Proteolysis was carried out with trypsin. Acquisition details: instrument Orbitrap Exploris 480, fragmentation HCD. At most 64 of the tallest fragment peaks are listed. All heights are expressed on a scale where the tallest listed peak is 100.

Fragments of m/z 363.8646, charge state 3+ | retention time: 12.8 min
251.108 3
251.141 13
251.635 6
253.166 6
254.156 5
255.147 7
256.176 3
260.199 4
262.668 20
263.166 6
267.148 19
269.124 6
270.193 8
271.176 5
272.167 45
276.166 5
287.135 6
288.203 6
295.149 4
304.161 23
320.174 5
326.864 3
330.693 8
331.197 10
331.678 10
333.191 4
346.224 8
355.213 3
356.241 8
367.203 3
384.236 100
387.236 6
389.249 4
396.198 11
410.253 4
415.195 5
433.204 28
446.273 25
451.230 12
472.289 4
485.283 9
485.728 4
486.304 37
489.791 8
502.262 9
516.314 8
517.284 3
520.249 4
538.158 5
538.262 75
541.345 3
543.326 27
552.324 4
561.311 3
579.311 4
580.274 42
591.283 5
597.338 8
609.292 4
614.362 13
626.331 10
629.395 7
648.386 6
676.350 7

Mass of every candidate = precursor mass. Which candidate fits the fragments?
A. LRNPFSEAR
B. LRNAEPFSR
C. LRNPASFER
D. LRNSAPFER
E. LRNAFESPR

The peptide is LRNPASFER (C). Counting the matched b and y ions gives 3 for A, 2 for B, 6 for C, 4 for D and 3 for E.

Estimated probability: 99%
Annotation:
  384.236 b3
  538.262 y4
  304.161 y2
  451.230 y3
  270.193 b2
  356.241 a3
  253.166 b2-NH3
  287.135 y2-NH3
  591.283 y5-H2O
  552.324 b5
  520.249 y4-H2O